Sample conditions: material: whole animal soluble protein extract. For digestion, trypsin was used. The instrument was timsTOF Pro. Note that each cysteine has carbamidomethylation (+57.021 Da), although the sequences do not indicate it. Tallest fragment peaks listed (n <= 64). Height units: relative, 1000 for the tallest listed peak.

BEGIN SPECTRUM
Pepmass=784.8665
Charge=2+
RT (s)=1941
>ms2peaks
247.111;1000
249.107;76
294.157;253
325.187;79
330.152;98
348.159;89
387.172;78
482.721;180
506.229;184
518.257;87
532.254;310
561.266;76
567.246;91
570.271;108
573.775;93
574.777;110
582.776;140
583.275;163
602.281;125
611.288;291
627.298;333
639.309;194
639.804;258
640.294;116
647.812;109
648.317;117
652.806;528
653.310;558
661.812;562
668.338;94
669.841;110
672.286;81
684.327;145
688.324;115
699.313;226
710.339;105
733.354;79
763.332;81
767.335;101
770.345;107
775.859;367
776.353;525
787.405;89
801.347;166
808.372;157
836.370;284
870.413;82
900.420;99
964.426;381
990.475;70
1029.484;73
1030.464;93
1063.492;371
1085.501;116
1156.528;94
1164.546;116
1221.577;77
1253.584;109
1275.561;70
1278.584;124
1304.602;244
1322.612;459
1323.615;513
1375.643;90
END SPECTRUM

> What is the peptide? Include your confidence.
1) GHVFEEHQVTGTPM (near certain, 99%)

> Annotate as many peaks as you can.
247.111 (y2) | 294.157 (b3) | 330.152 (y3-H2O) | 348.159 (y3) | 387.172 (y4-H2O) | 482.721 (b8^2) | 506.229 (y5) | 532.254 (b9^2) | 570.271 (b5) | 573.775 (b10-H2O^2) | 582.776 (b10^2) | 583.275 (b10^2 isotope) | 602.281 (b11-H2O^2) | 611.288 (b11^2) | 652.806 (b12-H2O^2) | 653.310 (b12-H2O^2 isotope) | 661.812 (b12^2) | 699.313 (b6) | 710.339 (b13^2) | 733.354 (y7) | 775.859 (parent-H2O^2) | 776.353 (parent-NH3^2) | 808.372 (a7) | 836.370 (b7) | 870.413 (y8) | 964.426 (b8) | 1063.492 (b9) | 1164.546 (b10) | 1221.577 (b11) | 1275.561 (y11) | 1304.602 (b12-H2O) | 1322.612 (b12) | 1323.615 (b12 isotope)

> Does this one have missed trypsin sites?
The peptide contains none.

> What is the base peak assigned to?
The ion y2 accounts for m/z 247.111: the last 2 residues (PM), charge 1+.